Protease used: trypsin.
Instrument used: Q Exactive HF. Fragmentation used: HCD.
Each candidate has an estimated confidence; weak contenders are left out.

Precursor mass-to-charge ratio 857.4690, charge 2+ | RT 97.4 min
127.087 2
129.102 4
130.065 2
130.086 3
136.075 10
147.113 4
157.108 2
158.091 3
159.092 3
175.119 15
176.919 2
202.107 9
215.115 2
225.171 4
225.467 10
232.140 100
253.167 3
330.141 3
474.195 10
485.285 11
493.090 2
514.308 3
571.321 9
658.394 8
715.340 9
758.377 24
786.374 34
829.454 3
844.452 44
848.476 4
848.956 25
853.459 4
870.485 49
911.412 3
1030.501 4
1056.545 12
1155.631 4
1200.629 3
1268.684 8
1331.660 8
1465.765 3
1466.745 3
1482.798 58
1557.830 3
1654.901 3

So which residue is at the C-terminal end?
R, arginine.

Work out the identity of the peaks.
175.119: y1 +R | 232.140: y2 +G | 658.394: y6 | 844.452: y8 +GE | 1030.501: y10 +AD | 1200.629: y12 +GL | 1331.660: y13 +M | 1557.830: y15 +LI | 514.308: b4 | 870.485: b8 | 1056.545: b10 +GE | 1155.631: b11 +V | 1268.684: b12 +L | 1482.798: b14 +VD | 157.108: y1-H2O | 158.091: y1-NH3 | 215.115: y2-NH3 | 330.141: y3-NH3 | 253.167: b2-NH3 | 853.459: b8-NH3 | 1465.765: b14-NH3 | 848.476: p-H2O²⁺ | 848.956: p-NH3²⁺

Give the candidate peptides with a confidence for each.
  RLIMGLADGEVLVDGR (firm, 99%)

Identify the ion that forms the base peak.
The ion observed at m/z 232.140 is y2. It represents the last 2 residues (GR), charge 1+.

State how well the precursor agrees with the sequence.
Error in ppm: -0.5 (calculated m/z 857.4694).

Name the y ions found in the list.
y1, y2, y6, y8, y10, y12, y13 and y15.

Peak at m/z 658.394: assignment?
Ion: y6. m/z: 658.394. Corresponds to the last 6 residues (VLVDGR), charge 1+.